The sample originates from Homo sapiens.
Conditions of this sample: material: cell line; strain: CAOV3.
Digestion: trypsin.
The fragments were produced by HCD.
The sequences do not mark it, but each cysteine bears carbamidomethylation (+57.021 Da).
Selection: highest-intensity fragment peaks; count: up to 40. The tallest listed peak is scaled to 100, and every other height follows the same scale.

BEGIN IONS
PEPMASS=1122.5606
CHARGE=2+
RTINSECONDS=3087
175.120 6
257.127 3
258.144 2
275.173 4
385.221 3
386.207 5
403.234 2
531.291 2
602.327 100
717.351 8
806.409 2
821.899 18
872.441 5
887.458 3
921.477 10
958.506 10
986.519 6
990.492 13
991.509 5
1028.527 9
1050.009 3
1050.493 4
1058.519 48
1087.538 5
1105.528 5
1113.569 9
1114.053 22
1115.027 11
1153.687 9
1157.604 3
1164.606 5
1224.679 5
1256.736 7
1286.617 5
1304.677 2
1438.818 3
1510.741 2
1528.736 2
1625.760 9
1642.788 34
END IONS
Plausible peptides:
  MQEEVVRREEAAVDAQQQK - very high
PTMs: none; Chemical formula: C91H154N30O34S; Precursor mass error: +4.5 ppm; Explained intensity: 64%; Cleavages seen: 10 of 18; Protein: Plectin (PLEC, Q15149); Protein's organism: Homo sapiens; Measured neutral mass: 2243.107 Da; Residues whose order the peaks leave open: M1-R7, A12-V13, Q18-K19
Marked peaks: QQ internal (257.127), y2-NH3 (258.144), y2 (275.173), y3-H2O (385.221), y3-NH3 (386.207), y3 (403.234), y4 (531.291), y5 (602.327), y6 (717.351), b14++ (821.899), b7 (872.441), y8 (887.458), y9 (958.506), b8 (1028.527), y10 (1087.538), precursor-H2O++ (1113.569), precursor-NH3++ (1114.053), b10 (1286.617), b13-NH3 (1510.741), b14-NH3 (1625.760), b14 (1642.788)